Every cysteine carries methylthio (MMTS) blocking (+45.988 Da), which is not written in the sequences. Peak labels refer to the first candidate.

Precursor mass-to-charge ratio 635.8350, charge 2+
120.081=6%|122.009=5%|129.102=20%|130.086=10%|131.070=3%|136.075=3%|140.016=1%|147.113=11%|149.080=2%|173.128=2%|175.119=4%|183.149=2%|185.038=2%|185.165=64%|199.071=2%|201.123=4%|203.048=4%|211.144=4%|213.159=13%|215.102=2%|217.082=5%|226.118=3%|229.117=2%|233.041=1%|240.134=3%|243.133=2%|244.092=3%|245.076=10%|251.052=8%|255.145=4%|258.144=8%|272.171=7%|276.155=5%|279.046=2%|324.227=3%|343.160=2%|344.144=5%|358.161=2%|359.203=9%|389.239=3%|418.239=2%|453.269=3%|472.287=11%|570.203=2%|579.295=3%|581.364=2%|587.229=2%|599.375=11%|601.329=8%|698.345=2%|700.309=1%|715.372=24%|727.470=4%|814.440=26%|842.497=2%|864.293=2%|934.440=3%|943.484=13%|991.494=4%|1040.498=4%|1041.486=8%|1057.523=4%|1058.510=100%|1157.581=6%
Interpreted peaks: 1058.510: y9; 185.165: a2; 814.440: y7; 715.372: y6; 213.159: b2; 943.484: y8; 472.287: y4; 245.076: int. N[Deamidated]E; 359.203: y3; 601.329: y5; 1041.486: y9-NH3; 272.171: y2; 1157.581: y10; 344.144: int. VN[Deamidated]E; 217.082: int. N[Deamidated]E-CO; 175.119: y1; 201.123: int. LS; 1040.498: y9-H2O; 255.145: y2-NH3; 244.092: int. NE; 579.295: y10^2; 173.128: int. LS-CO; 698.345: y6-NH3; 243.133: int. EL; 343.160: int. EVN; 229.117: int. EV; 215.102: int. VN[Deamidated]
Candidate: LVN[Deamidated]EVNELSPR
Estimated probability: 99%
Lower-ranked matches: nothing close
Chemical formula: C54H91N15O20; Explained intensity: 69%; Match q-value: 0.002; Species: Marchantia polymorpha; Observed mass: 1269.655 Da; Stretches of unproven order: none

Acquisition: Biological source: Marchantia polymorpha. Proteolytic enzyme: trypsin. MS/MS on Orbitrap Exploris 480, fragmentation by HCD.